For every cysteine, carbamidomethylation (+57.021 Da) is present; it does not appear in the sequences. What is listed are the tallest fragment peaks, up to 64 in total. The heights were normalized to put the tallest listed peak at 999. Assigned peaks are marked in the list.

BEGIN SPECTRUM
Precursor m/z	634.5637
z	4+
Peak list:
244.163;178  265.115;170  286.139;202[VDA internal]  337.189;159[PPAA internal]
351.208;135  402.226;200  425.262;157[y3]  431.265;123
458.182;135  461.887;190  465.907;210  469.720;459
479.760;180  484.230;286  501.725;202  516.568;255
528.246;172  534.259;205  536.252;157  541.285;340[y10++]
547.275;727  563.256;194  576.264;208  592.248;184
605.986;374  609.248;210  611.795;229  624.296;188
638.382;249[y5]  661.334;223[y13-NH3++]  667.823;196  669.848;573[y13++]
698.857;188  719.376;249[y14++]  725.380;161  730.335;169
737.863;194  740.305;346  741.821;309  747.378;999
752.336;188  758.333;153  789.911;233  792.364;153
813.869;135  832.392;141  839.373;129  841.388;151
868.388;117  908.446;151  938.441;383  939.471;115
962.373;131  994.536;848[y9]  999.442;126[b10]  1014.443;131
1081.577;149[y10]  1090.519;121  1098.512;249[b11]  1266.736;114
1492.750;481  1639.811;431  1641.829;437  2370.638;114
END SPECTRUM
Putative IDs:
- MKPPAACAGDVVDAASPASTVNHLR, 0.90
Modifications: only the fixed ones
Calculated monoisotopic mass: 2534.2370 Da
Precursor mass error: -4.4 ppm
Cleavages seen: 7 of 24
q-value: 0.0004
Protein: Thimet oligopeptidase (Thop1, Q8C1A5)
Residues: 1-25
Measured neutral mass: 2534.226 Da

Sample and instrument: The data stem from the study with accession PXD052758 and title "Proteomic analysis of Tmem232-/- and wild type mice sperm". The sample derives from Mus musculus. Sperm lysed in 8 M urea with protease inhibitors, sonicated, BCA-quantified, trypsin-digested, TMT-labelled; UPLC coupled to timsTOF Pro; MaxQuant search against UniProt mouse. Recorded for this sample: material: sperm from caudal epididymis; time: 8 weeks old; multiplexed genotypes: Tmem232 knockout and wild type. The proteins had been digested by trypsin. The data come from timsTOF Pro. Peaks come from MaxQuant's processed lists, in which most multiply charged fragments are given as 1+.